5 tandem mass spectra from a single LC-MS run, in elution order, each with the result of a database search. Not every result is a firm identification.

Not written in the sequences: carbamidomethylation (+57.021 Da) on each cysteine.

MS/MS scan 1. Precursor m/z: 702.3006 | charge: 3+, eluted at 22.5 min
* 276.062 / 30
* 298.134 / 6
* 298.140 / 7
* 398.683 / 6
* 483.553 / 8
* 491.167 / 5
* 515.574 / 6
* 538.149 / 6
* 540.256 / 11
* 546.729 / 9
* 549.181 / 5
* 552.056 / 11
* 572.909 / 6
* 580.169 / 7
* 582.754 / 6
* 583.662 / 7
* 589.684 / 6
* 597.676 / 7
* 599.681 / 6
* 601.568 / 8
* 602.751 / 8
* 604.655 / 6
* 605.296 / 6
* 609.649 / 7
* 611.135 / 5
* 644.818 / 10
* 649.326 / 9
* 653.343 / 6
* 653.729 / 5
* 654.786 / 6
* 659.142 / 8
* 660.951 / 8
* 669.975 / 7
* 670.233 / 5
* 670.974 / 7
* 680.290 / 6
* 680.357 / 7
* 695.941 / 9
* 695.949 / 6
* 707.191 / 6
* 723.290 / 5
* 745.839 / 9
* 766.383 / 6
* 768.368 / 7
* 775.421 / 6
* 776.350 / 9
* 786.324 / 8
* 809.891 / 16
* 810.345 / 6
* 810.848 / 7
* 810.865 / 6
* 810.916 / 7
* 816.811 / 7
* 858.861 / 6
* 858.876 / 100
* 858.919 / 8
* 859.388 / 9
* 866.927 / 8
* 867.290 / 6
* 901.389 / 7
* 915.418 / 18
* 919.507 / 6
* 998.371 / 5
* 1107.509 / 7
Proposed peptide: DCLPEREPASCES(ph)PHLK
ID confidence: 80%
Other candidates: DCLPEREPAS(ph)CESPHLK 10%
These differ only in where the modification sits.
Precursor neutral mass: 2103.880 Da
Interpreted peaks for the first candidate:
* 276.062 / 30 "b2"
* 298.134 / 6 "n/a"
* 298.140 / 7 "internal-EPA"
* 398.683 / 6 "n/a"
* 483.553 / 8 "n/a"
* 491.167 / 5 "n/a"
* 515.574 / 6 "n/a"
* 538.149 / 6 "n/a"
* 540.256 / 11 "n/a"
* 546.729 / 9 "n/a"
* 549.181 / 5 "n/a"
* 552.056 / 11 "n/a"
* 572.909 / 6 "n/a"
* 580.169 / 7 "n/a"
* 582.754 / 6 "n/a"
* 583.662 / 7 "n/a"
* 589.684 / 6 "n/a"
* 597.676 / 7 "n/a"
* 599.681 / 6 "n/a"
* 601.568 / 8 "n/a"
* 602.751 / 8 "n/a"
* 604.655 / 6 "n/a"
* 605.296 / 6 "n/a"
* 609.649 / 7 "n/a"
* 611.135 / 5 "n/a"
* 644.818 / 10 "n/a"
* 649.326 / 9 "n/a"
* 653.343 / 6 "n/a"
* 653.729 / 5 "n/a"
* 654.786 / 6 "n/a"
* 659.142 / 8 "n/a"
* 660.951 / 8 "n/a"
* 669.975 / 7 "n/a"
* 670.233 / 5 "n/a"
* 670.974 / 7 "n/a"
* 680.290 / 6 "n/a"
* 680.357 / 7 "n/a"
* 695.941 / 9 "n/a"
* 695.949 / 6 "n/a"
* 707.191 / 6 "n/a"
* 723.290 / 5 "n/a"
* 745.839 / 9 "y12(2+)"
* 766.383 / 6 "n/a"
* 768.368 / 7 "n/a"
* 775.421 / 6 "n/a"
* 776.350 / 9 "n/a"
* 786.324 / 8 "n/a"
* 809.891 / 16 "y14-98(2+)"
* 810.345 / 6 "y13(2+)"
* 810.848 / 7 "y13(2+) iso1"
* 810.865 / 6 "n/a"
* 810.916 / 7 "n/a"
* 816.811 / 7 "n/a"
* 858.861 / 6 "n/a"
* 858.876 / 100 "y14(2+)"
* 858.919 / 8 "n/a"
* 859.388 / 9 "n/a"
* 866.927 / 8 "n/a"
* 867.290 / 6 "n/a"
* 901.389 / 7 "n/a"
* 915.418 / 18 "y15(2+)"
* 919.507 / 6 "n/a"
* 998.371 / 5 "n/a"
* 1107.509 / 7 "y10-98"

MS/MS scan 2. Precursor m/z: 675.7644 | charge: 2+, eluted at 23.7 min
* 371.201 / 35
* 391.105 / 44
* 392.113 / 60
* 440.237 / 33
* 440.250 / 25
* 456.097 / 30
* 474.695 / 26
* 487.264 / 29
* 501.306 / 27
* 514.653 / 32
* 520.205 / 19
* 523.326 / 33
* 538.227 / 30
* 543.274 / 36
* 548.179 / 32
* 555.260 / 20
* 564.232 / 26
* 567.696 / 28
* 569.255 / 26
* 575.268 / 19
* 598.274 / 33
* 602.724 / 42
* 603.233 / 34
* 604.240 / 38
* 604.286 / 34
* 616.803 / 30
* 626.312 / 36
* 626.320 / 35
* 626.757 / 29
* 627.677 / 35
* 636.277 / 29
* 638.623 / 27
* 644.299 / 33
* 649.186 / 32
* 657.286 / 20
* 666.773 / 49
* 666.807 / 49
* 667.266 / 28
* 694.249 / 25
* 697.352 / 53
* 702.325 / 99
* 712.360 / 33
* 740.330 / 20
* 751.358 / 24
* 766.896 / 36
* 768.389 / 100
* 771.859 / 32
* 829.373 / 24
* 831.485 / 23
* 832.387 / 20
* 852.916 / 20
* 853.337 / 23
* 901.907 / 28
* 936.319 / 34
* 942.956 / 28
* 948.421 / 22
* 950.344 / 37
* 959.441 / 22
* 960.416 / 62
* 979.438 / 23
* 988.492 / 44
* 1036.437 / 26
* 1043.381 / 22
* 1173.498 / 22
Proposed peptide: FY(ph)EEFDAHGR
ID confidence: 90%
Theoretical neutral mass: 1349.5078 Da; Precursor mass error: +4.8 ppm; Precursor neutral mass: 1349.514 Da
Interpreted peaks:
* 371.201 / 35 "n/a"
* 391.105 / 44 "b2"
* 392.113 / 60 "n/a"
* 440.237 / 33 "y4"
* 440.250 / 25 "n/a"
* 456.097 / 30 "n/a"
* 474.695 / 26 "n/a"
* 487.264 / 29 "n/a"
* 501.306 / 27 "n/a"
* 514.653 / 32 "n/a"
* 520.205 / 19 "n/a"
* 523.326 / 33 "n/a"
* 538.227 / 30 "y5-17"
* 543.274 / 36 "n/a"
* 548.179 / 32 "n/a"
* 555.260 / 20 "y5"
* 564.232 / 26 "n/a"
* 567.696 / 28 "n/a"
* 569.255 / 26 "n/a"
* 575.268 / 19 "n/a"
* 598.274 / 33 "n/a"
* 602.724 / 42 "n/a"
* 603.233 / 34 "n/a"
* 604.240 / 38 "n/a"
* 604.286 / 34 "n/a"
* 616.803 / 30 "n/a"
* 626.312 / 36 "n/a"
* 626.320 / 35 "n/a"
* 626.757 / 29 "n/a"
* 627.677 / 35 "n/a"
* 636.277 / 29 "n/a"
* 638.623 / 27 "n/a"
* 644.299 / 33 "n/a"
* 649.186 / 32 "b4"
* 657.286 / 20 "n/a"
* 666.773 / 49 "n/a"
* 666.807 / 49 "n/a"
* 667.266 / 28 "n/a"
* 694.249 / 25 "n/a"
* 697.352 / 53 "n/a"
* 702.325 / 99 "y6"
* 712.360 / 33 "n/a"
* 740.330 / 20 "n/a"
* 751.358 / 24 "n/a"
* 766.896 / 36 "n/a"
* 768.389 / 100 "n/a"
* 771.859 / 32 "n/a"
* 829.373 / 24 "n/a"
* 831.485 / 23 "n/a"
* 832.387 / 20 "n/a"
* 852.916 / 20 "n/a"
* 853.337 / 23 "n/a"
* 901.907 / 28 "n/a"
* 936.319 / 34 "n/a"
* 942.956 / 28 "n/a"
* 948.421 / 22 "n/a"
* 950.344 / 37 "n/a"
* 959.441 / 22 "n/a"
* 960.416 / 62 "y8"
* 979.438 / 23 "n/a"
* 988.492 / 44 "n/a"
* 1036.437 / 26 "n/a"
* 1043.381 / 22 "n/a"
* 1173.498 / 22 "n/a"

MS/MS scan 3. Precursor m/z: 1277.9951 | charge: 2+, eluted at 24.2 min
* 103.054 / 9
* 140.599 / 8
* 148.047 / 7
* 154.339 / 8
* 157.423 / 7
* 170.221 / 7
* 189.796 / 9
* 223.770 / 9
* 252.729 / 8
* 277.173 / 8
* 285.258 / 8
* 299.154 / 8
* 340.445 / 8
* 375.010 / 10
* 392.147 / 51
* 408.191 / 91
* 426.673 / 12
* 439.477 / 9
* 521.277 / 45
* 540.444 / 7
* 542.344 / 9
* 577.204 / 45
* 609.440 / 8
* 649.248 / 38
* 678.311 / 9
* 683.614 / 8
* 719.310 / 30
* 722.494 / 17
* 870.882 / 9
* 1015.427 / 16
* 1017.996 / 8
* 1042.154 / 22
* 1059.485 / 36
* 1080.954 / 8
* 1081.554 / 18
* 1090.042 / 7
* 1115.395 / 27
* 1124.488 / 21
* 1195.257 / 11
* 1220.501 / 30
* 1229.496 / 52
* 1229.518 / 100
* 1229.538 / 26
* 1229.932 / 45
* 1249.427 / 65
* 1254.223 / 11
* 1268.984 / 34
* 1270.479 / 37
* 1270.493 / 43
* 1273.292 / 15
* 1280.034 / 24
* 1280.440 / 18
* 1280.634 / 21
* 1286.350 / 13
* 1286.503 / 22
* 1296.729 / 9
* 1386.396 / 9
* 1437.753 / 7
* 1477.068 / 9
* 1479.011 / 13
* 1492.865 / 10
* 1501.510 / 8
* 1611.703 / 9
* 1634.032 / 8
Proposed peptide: GGSCSQAACSNSAQGSDES(ph)LITCK
ID confidence: 45%
Other candidates: GGSCSQAACSNSAQGS(ph)DESLITCK 10%
These differ only in where the modification sits.
Precursor neutral mass: 2553.976 Da
Interpreted peaks for the first candidate:
* 103.054 / 9 "n/a"
* 140.599 / 8 "n/a"
* 148.047 / 7 "n/a"
* 154.339 / 8 "n/a"
* 157.423 / 7 "n/a"
* 170.221 / 7 "n/a"
* 189.796 / 9 "n/a"
* 223.770 / 9 "n/a"
* 252.729 / 8 "n/a"
* 277.173 / 8 "n/a"
* 285.258 / 8 "n/a"
* 299.154 / 8 "n/a"
* 340.445 / 8 "n/a"
* 375.010 / 10 "n/a"
* 392.147 / 51 "n/a"
* 408.191 / 91 "y3"
* 426.673 / 12 "n/a"
* 439.477 / 9 "n/a"
* 521.277 / 45 "y4"
* 540.444 / 7 "n/a"
* 542.344 / 9 "n/a"
* 577.204 / 45 "b6"
* 609.440 / 8 "n/a"
* 649.248 / 38 "n/a"
* 678.311 / 9 "n/a"
* 683.614 / 8 "n/a"
* 719.310 / 30 "n/a"
* 722.494 / 17 "n/a"
* 870.882 / 9 "n/a"
* 1015.427 / 16 "n/a"
* 1017.996 / 8 "n/a"
* 1042.154 / 22 "n/a"
* 1059.485 / 36 "n/a"
* 1080.954 / 8 "n/a"
* 1081.554 / 18 "n/a"
* 1090.042 / 7 "n/a"
* 1115.395 / 27 "n/a"
* 1124.488 / 21 "n/a"
* 1195.257 / 11 "n/a"
* 1220.501 / 30 "n/a"
* 1229.496 / 52 "n/a"
* 1229.518 / 100 "n/a"
* 1229.538 / 26 "n/a"
* 1229.932 / 45 "n/a"
* 1249.427 / 65 "n/a"
* 1254.223 / 11 "n/a"
* 1268.984 / 34 "parent-18(2+)"
* 1270.479 / 37 "n/a"
* 1270.493 / 43 "n/a"
* 1273.292 / 15 "n/a"
* 1280.034 / 24 "n/a"
* 1280.440 / 18 "n/a"
* 1280.634 / 21 "n/a"
* 1286.350 / 13 "n/a"
* 1286.503 / 22 "n/a"
* 1296.729 / 9 "n/a"
* 1386.396 / 9 "n/a"
* 1437.753 / 7 "n/a"
* 1477.068 / 9 "n/a"
* 1479.011 / 13 "n/a"
* 1492.865 / 10 "n/a"
* 1501.510 / 8 "n/a"
* 1611.703 / 9 "n/a"
* 1634.032 / 8 "n/a"

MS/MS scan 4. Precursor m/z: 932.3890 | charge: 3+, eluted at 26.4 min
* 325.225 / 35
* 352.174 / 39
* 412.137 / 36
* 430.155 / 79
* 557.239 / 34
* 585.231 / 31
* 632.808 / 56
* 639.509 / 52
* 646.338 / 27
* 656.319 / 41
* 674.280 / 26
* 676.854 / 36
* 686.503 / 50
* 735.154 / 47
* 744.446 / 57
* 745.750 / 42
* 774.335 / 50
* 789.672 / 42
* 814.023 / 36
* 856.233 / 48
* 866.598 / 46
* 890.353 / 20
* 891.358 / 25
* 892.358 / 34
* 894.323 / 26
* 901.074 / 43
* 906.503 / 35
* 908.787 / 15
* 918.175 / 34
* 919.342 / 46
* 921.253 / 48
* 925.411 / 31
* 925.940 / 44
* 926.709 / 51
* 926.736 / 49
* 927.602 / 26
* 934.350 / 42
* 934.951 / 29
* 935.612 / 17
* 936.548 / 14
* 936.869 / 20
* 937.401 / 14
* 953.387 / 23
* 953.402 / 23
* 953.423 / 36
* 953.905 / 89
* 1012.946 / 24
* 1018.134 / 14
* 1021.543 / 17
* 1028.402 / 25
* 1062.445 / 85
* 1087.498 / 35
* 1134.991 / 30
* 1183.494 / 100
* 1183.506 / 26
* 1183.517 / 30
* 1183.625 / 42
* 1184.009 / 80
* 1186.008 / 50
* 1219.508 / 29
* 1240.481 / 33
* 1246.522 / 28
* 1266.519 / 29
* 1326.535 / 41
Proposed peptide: GEGDAPFSEPGTTSTQRPS(ph)S(ph)PETATK
ID confidence: 25%
Other candidates: GEGDAPFSEPGTTS(ph)TQRPSS(ph)PETATK 10%; GEGDAPFSEPGTTST(ph)QRPSS(ph)PETATK 5%
These differ only in where the modification sits.
Precursor neutral mass: 2794.145 Da
Interpreted peaks for the first candidate:
* 325.225 / 35 "n/a"
* 352.174 / 39 "n/a"
* 412.137 / 36 "n/a"
* 430.155 / 79 "b5"
* 557.239 / 34 "n/a"
* 585.231 / 31 "n/a"
* 632.808 / 56 "n/a"
* 639.509 / 52 "n/a"
* 646.338 / 27 "y6"
* 656.319 / 41 "n/a"
* 674.280 / 26 "b7"
* 676.854 / 36 "n/a"
* 686.503 / 50 "n/a"
* 735.154 / 47 "n/a"
* 744.446 / 57 "n/a"
* 745.750 / 42 "n/a"
* 774.335 / 50 "n/a"
* 789.672 / 42 "n/a"
* 814.023 / 36 "n/a"
* 856.233 / 48 "n/a"
* 866.598 / 46 "n/a"
* 890.353 / 20 "b9"
* 891.358 / 25 "n/a"
* 892.358 / 34 "n/a"
* 894.323 / 26 "n/a"
* 901.074 / 43 "n/a"
* 906.503 / 35 "n/a"
* 908.787 / 15 "n/a"
* 918.175 / 34 "n/a"
* 919.342 / 46 "n/a"
* 921.253 / 48 "n/a"
* 925.411 / 31 "n/a"
* 925.940 / 44 "n/a"
* 926.709 / 51 "parent-17(3+)"
* 926.736 / 49 "n/a"
* 927.602 / 26 "n/a"
* 934.350 / 42 "n/a"
* 934.951 / 29 "n/a"
* 935.612 / 17 "n/a"
* 936.548 / 14 "n/a"
* 936.869 / 20 "n/a"
* 937.401 / 14 "n/a"
* 953.387 / 23 "n/a"
* 953.402 / 23 "y17(2+)"
* 953.423 / 36 "n/a"
* 953.905 / 89 "n/a"
* 1012.946 / 24 "n/a"
* 1018.134 / 14 "n/a"
* 1021.543 / 17 "n/a"
* 1028.402 / 25 "n/a"
* 1062.445 / 85 "n/a"
* 1087.498 / 35 "n/a"
* 1134.991 / 30 "y20(2+)"
* 1183.494 / 100 "n/a"
* 1183.506 / 26 "y21(2+)"
* 1183.517 / 30 "n/a"
* 1183.625 / 42 "n/a"
* 1184.009 / 80 "n/a"
* 1186.008 / 50 "n/a"
* 1219.508 / 29 "n/a"
* 1240.481 / 33 "n/a"
* 1246.522 / 28 "b13"
* 1266.519 / 29 "n/a"
* 1326.535 / 41 "n/a"

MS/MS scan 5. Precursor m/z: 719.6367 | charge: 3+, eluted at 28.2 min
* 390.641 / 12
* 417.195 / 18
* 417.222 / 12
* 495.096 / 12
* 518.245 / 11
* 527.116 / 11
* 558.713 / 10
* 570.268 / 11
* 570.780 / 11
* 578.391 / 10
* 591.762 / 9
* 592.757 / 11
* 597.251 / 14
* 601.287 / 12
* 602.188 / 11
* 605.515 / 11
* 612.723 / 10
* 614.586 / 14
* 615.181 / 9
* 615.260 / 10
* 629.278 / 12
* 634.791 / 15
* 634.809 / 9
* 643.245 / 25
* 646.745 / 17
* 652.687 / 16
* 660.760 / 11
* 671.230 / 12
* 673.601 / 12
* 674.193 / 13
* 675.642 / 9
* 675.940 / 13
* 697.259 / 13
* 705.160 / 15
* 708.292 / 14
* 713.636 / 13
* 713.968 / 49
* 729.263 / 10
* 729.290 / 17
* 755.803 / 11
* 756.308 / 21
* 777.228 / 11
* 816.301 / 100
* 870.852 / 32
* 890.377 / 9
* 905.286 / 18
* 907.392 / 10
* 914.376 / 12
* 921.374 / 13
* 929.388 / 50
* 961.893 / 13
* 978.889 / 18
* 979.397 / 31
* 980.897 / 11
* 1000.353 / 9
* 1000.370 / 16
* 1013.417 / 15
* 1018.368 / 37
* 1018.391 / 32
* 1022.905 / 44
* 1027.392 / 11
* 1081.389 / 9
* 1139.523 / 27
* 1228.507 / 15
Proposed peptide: LSDTTEY(ph)QPILSSY(ph)SHR
ID confidence: 99%
Theoretical neutral mass: 2155.8864 Da; Precursor mass error: +0.8 ppm; Precursor neutral mass: 2155.888 Da
Interpreted peaks:
* 390.641 / 12 "n/a"
* 417.195 / 18 "b4"
* 417.222 / 12 "n/a"
* 495.096 / 12 "n/a"
* 518.245 / 11 "b5"
* 527.116 / 11 "n/a"
* 558.713 / 10 "n/a"
* 570.268 / 11 "y9(2+)"
* 570.780 / 11 "n/a"
* 578.391 / 10 "n/a"
* 591.762 / 9 "n/a"
* 592.757 / 11 "n/a"
* 597.251 / 14 "n/a"
* 601.287 / 12 "n/a"
* 602.188 / 11 "n/a"
* 605.515 / 11 "n/a"
* 612.723 / 10 "n/a"
* 614.586 / 14 "y14(3+)"
* 615.181 / 9 "n/a"
* 615.260 / 10 "n/a"
* 629.278 / 12 "b6-18"
* 634.791 / 15 "n/a"
* 634.809 / 9 "n/a"
* 643.245 / 25 "n/a"
* 646.745 / 17 "n/a"
* 652.687 / 16 "n/a"
* 660.760 / 11 "n/a"
* 671.230 / 12 "n/a"
* 673.601 / 12 "n/a"
* 674.193 / 13 "n/a"
* 675.642 / 9 "n/a"
* 675.940 / 13 "n/a"
* 697.259 / 13 "n/a"
* 705.160 / 15 "n/a"
* 708.292 / 14 "n/a"
* 713.636 / 13 "parent-18(3+)"
* 713.968 / 49 "parent-17(3+)"
* 729.263 / 10 "y5"
* 729.290 / 17 "n/a"
* 755.803 / 11 "y11(2+)"
* 756.308 / 21 "y11(2+) iso1"
* 777.228 / 11 "n/a"
* 816.301 / 100 "y6"
* 870.852 / 32 "y13(2+)"
* 890.377 / 9 "n/a"
* 905.286 / 18 "n/a"
* 907.392 / 10 "n/a"
* 914.376 / 12 "n/a"
* 921.374 / 13 "y14(2+)"
* 929.388 / 50 "y7"
* 961.893 / 13 "n/a"
* 978.889 / 18 "y15(2+)"
* 979.397 / 31 "y15(2+) iso1"
* 980.897 / 11 "n/a"
* 1000.353 / 9 "n/a"
* 1000.370 / 16 "b8-18"
* 1013.417 / 15 "y16-18(2+)"
* 1018.368 / 37 "b8"
* 1018.391 / 32 "n/a"
* 1022.905 / 44 "n/a"
* 1027.392 / 11 "n/a"
* 1081.389 / 9 "n/a"
* 1139.523 / 27 "y9"
* 1228.507 / 15 "b10"

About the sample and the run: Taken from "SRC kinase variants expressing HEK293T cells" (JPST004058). The sample was prepared from Homo sapiens. The sample: strain: HEK293T; material: cell lysate; extract: TiO2 phosphopeptide enrichment. Proteins were cut into peptides with trypsin.